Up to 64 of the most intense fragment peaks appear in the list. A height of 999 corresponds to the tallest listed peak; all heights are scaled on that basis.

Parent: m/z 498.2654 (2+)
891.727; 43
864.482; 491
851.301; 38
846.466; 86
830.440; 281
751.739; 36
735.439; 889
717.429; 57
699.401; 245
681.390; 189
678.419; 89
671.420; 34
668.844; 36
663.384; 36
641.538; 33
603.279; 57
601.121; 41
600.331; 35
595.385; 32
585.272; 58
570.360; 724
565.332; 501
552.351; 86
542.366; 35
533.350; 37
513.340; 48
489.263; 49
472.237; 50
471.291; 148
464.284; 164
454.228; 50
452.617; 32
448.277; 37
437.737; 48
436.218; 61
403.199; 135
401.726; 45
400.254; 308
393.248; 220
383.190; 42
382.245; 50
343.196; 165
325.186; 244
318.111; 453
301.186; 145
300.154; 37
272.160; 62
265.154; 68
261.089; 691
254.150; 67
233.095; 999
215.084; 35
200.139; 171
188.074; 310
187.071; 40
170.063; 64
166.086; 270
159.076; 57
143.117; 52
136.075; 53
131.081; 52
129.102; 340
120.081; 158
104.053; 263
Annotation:
ion	m/z
imm. M	104.05
imm. F	120.08
int(EG-CO)	159.08
y1	166.09
int(EG)	187.07
int(AK)	200.14
a2	233.10
int(GLT-H2O)	254.15
b2	261.09
y2	265.15
int(GLT)	272.16
int(EGL)	300.15
int(TAK)	301.19
b3	318.11
int(GLTA)	343.20
y3	393.25
int(TAKV)	400.25
y4	464.28
p-H2O++	489.26
y5	565.33
b6-H2O	585.27
b6	603.28
y6	678.42
y7-H2O	717.43
y7	735.44
b8	830.44
y8-H2O	846.47
y8	864.48
Match: MEGLTAKVF (prob. 99%)
Modifications: none | Error: +0.5 ppm | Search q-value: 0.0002 | Protein: DNA topoisomerase 1 (TOP1, P11387) | Residues: 581-589 | Taxon: Homo sapiens | Measured neutral mass: 994.516 Da | Order not shown by the fragments: none

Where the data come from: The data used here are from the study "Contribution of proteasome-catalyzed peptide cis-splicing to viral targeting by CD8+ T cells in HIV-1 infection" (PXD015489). Sample: Homo sapiens. The study asks whether proteasome-catalyzed peptide cis-splicing generates HLA class I-bound HIV-1 epitopes on infected cells. HLA-I peptides were immunoprecipitated from HIV-1-infected and uninfected human cell lines (C8166 T cells and CD4.221 single HLA allele transfectants) and sequenced de novo by LC-MS/MS to find spliced viral peptides. Conditions of this sample: strain: C8166; material: T cell line cells; treatment: HIV-1 IIIB infection; extract: HLA class I-bound peptides (W6/32 immunoprecipitation). Data were acquired on peptides that had not been treated with a protease. MS instrument: Orbitrap Fusion Lumos.